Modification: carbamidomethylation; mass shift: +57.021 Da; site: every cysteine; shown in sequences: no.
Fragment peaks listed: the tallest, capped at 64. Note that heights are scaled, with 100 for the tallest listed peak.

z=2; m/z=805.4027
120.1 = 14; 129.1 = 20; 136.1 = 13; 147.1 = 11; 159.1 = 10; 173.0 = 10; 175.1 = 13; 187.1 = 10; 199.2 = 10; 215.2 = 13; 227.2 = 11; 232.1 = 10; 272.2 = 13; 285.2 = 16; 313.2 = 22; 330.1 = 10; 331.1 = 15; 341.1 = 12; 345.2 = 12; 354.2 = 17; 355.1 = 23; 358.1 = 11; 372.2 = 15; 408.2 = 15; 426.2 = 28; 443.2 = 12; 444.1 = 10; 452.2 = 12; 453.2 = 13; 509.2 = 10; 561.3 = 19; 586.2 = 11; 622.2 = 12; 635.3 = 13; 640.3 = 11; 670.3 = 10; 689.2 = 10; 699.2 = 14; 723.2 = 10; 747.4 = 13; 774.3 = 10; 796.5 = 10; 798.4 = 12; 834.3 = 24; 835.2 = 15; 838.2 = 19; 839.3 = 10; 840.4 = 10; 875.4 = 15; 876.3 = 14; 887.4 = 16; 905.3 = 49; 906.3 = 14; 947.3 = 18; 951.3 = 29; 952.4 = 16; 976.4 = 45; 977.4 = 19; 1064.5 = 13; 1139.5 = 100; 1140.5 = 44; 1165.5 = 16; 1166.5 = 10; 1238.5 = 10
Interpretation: LGNSVYAASWSELGR, probability 0.99
PTMs: none
Molecular formula: C71H108N20O23
Precursor error: +0.8 ppm
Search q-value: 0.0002
Residues whose order the peaks leave open: L1-N3, S11-E12
Ion assignments: 1139.5 [y10] | 905.3 [y8] | 976.4 [y9] | 1140.5 [y10 M+1] | 834.3 [y7] | 355.1 [b4-17] | 977.4 [y9 M+1] | 561.3 [y5] | 354.2 [b4-18] | 285.2 [b3] | 887.4 [y8-18] | 835.2 [y7 M+1] | 372.2 [b4] | 906.3 [y8 M+1] | 136.1 [imm(Y)] | 747.4 [y6] | 175.1 [y1] | 453.2 [b5-18 or y8(2+)] | 443.2 [a5] | 345.2 [y3] | 159.1 [imm(W)] | 796.5 [prec-18(2+)] | 1238.5 [y11] | 232.1 [y2]

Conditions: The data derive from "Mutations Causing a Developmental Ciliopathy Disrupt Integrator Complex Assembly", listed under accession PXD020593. The study's record names Drosophila melanogaster and Homo sapiens. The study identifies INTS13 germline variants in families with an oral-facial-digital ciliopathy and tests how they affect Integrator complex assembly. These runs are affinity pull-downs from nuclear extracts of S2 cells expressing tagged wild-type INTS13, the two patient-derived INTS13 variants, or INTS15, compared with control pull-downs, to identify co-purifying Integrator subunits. Sample details: strain: S2. The proteins were cleaved with trypsin. What were the spectra measured on? Orbitrap Fusion. Expect fragment mass errors of up to 0.5 m/z.